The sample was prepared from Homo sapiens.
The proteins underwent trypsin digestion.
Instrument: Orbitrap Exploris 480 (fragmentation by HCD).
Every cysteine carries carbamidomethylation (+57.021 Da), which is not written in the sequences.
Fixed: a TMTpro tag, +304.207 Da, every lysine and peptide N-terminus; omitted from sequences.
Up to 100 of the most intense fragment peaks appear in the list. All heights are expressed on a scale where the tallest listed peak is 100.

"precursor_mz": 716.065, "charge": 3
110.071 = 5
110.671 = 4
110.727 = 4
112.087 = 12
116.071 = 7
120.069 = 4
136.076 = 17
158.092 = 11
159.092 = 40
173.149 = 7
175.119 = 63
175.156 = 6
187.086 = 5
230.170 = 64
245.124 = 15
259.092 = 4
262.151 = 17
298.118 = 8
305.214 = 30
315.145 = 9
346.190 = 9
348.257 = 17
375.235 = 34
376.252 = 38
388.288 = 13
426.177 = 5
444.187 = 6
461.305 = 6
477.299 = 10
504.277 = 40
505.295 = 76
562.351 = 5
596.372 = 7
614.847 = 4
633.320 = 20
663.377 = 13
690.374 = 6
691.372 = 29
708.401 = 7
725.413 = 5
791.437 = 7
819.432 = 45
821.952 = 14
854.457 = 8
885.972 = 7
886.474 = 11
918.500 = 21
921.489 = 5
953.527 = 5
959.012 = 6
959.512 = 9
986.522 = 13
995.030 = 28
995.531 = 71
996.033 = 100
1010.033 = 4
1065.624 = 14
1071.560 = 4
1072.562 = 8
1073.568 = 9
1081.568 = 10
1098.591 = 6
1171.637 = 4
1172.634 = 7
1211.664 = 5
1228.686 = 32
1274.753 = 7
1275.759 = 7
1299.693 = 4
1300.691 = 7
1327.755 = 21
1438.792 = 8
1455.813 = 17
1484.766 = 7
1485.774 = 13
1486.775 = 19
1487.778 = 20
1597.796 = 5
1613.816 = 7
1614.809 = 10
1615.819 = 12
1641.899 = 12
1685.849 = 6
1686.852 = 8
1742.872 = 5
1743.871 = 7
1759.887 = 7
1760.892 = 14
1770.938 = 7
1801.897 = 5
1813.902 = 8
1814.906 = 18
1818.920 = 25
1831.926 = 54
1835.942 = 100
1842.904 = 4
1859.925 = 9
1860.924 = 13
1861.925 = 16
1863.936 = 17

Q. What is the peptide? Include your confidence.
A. AEWQVYKEEISR
How sure: 0.99

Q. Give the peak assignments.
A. 112.087 immonium R-NH3; 136.076 immonium Y; 158.092 y1-NH3; 159.092 immonium W; 175.119 y1; 245.124 y2-NH3; 259.092 internal-EE; 262.151 y2; 305.214 tag ion; 315.145 internal-WQ; 348.257 a1; 375.235 y3; 376.252 b1; 426.177 internal-EWQ-H2O; 444.187 internal-EWQ; 477.299 a2; 504.277 y4; 505.295 b2; 562.351 internal-KE; 596.372 internal-YK; 614.847 y7++; 633.320 y5; 663.377 a3; 691.372 b3; 725.413 internal-YKE; 791.437 a4; 819.432 b4; 821.952 b8++; 854.457 internal-YKEE; 885.972 y11++; 886.474 b9++; 918.500 b5; 1065.624 y6; 1081.568 b6; 1211.664 y7-NH3; 1228.686 y7; 1327.755 y8; 1438.792 y9-NH3; 1455.813 y9; 1641.899 y10; 1770.938 y11

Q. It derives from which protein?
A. Transcription factor A, mitochondrial (TFAM, Q00059), residues 105 to 116.

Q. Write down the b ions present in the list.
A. b1, b2, b3, b4, b5, b6, b8 and b9.

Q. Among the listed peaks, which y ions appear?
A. y1, y2, y3, y4, y5, y6, y7, y8, y9, y10 and y11.